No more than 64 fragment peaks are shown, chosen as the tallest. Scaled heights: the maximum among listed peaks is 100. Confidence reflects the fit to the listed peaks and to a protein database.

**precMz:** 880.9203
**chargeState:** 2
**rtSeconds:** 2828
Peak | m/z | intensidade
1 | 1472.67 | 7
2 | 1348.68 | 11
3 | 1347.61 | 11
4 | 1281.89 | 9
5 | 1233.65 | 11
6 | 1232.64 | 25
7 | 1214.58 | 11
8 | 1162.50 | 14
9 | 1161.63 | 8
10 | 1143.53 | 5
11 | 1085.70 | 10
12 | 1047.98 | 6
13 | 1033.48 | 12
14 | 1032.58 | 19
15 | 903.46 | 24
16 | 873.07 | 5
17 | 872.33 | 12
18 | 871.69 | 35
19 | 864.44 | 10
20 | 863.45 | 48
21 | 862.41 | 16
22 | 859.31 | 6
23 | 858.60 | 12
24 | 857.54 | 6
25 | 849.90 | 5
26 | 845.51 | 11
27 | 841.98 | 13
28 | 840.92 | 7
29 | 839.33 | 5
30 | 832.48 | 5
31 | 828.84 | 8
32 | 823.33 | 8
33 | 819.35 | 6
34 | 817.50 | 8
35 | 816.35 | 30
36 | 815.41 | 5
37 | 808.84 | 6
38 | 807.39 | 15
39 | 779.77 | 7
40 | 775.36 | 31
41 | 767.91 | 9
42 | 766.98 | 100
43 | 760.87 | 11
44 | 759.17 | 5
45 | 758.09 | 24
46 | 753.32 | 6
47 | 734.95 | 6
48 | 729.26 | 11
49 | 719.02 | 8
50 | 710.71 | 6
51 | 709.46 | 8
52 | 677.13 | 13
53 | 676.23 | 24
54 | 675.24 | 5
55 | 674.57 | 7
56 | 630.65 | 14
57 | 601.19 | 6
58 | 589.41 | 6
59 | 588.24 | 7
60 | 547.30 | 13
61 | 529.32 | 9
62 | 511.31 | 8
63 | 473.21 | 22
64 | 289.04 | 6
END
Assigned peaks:
289.04: y2 +NR
547.30: y4 +EE
676.23: y5 +E
775.36: y6 +V
903.46: y7 +K
1032.58: y8 +E
1161.63: y9 +E
1232.64: y10 +A
1347.61: y11 +D
674.57: y11++
766.98: y13++ +GK
529.32: b5
1085.70: b10
1214.58: b11 +E
1472.67: b13 +EE
1143.53: y9-H2O
758.09: y13-H2O++
815.41: y14-H2O++
511.31: b5-H2O
871.69: precursor-H2O++
677.13: y5 13C
1033.48: y8 13C
1233.65: y10 13C
ID: LDGKDAEEKVEEENR
Posterior probability: 99%
Runners-up: none
Mods: none | Theoretical neutral mass: 1759.8224 Da | Backbone bonds with an ion: 10 of 14 | Species: Canis lupus

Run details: The specimen is from Canis lupus familiaris. Conditions of this sample: strain: MDCK; material: extracellular vesicles from conditioned medium; medium: MEM with 5% exosome-depleted FBS; extract: ultracentrifugation pellet, tryptic digest. The enzyme used for digestion was trypsin. The data come from LTQ Orbitrap Elite. Expect fragment mass errors of up to 0.5 m/z.